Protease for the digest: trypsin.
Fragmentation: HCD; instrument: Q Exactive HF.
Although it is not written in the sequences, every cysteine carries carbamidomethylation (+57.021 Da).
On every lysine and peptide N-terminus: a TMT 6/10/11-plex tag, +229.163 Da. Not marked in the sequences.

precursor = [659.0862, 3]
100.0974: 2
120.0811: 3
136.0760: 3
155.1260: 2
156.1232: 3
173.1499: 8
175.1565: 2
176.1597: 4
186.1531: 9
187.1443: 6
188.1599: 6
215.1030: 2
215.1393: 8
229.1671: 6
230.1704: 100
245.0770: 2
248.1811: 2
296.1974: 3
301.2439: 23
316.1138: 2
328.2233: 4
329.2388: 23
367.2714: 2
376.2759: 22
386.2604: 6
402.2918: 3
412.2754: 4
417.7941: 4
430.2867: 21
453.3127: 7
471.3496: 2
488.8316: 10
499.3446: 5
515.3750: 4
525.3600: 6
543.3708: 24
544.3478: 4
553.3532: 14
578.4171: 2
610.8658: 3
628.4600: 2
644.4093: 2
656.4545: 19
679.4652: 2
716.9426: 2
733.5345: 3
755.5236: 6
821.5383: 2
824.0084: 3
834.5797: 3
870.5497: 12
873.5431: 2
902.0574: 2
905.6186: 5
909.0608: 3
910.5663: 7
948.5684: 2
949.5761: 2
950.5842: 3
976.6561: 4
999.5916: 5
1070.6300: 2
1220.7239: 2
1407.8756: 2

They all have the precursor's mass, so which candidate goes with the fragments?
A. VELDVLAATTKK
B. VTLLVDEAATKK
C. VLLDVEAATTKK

B = VTLLVDEAATKK.

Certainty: high
Ions assigned:
ion	m/z
cleaved tag	230.1704
b3	543.3708
b1	329.2388
a1	301.2439
y1	376.2759
b2	430.2867
b4	656.4545
y6^2+	553.3532
b6	870.5497
y5^2+	488.8316
int. TL	215.1393
y4^2+	453.3127
int. TL-28	187.1443
b3-18	525.3600
b5	755.5236
y4	905.6186
b7	999.5916
y3^2+	417.7941
b2-18	412.2754
int. TLL	328.2233
y6-18^2+	544.3478
y5	976.6561
a3	515.3750
y7^2+	610.8658
y2	733.5345
y3	834.5797
y11^2+	824.0084
a2	402.2918
a4	628.4600
int. DE	245.0770
b8	1070.6300
y2^2+	367.2714
int. VD	215.1030
int. DEA	316.1138
y7	1220.7239
y9^2+	716.9426